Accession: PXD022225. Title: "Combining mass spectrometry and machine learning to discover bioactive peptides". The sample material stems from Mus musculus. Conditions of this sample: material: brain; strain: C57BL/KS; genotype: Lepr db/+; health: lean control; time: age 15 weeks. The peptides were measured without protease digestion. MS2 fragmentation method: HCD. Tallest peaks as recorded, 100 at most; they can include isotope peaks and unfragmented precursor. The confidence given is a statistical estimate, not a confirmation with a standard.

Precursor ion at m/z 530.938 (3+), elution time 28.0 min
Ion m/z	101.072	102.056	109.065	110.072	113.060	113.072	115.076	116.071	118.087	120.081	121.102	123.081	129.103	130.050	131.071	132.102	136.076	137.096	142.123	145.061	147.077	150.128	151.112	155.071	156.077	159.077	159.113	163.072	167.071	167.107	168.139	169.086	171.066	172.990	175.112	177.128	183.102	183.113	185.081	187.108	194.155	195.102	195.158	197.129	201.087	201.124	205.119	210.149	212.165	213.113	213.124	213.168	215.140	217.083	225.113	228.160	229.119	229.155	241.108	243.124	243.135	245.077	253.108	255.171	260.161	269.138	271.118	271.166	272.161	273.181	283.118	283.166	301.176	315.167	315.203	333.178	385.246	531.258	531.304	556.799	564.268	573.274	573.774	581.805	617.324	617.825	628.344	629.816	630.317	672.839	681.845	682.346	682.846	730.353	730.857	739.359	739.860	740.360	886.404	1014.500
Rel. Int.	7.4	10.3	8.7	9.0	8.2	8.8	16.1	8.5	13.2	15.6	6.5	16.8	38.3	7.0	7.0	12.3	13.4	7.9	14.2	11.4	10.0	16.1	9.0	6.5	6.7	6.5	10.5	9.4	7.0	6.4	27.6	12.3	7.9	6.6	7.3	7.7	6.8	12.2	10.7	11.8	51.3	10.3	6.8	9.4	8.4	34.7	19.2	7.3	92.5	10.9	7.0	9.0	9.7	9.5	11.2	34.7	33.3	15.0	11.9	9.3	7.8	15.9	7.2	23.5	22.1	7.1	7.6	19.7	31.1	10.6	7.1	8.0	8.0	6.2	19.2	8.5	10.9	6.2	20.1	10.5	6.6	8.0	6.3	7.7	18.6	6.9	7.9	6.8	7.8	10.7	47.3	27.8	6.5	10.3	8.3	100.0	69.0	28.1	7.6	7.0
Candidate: IDEANQRATKMLGSG (90%)
Calculated mass: 1589.7832 Da | Matched intensity: 32% | Source protein: Synaptosomal-associated protein 25 (Snap25, P60879) | Organism: Mus musculus | Observed mass: 1589.792 Da | Stretches of unproven order: N5-M11, L12-G13, S14-G15
Peak labels:
* 101.072 = immonium Q
* 102.056 = immonium E
* 145.061 = y2-H2O
* 163.072 = y2
* 201.124 = a2
* 229.119 = b2
* 315.167 = y4-H2O
* 333.178 = y4
* 581.805 = y11^2+
* 617.324 = y12^2+
* 617.825 = y12^2+ 13C
* 629.816 = b11^2+
* 630.317 = b11^2+ 13C
* 672.839 = y13-H2O^2+
* 681.845 = y13^2+
* 682.346 = y13^2+ 13C
* 682.846 = y13^2+ 13C2
* 730.353 = y14-H2O^2+
* 730.857 = y14-H2O^2+ 13C
* 739.359 = y14^2+
* 739.860 = y14^2+ 13C
* 740.360 = y14^2+ 13C2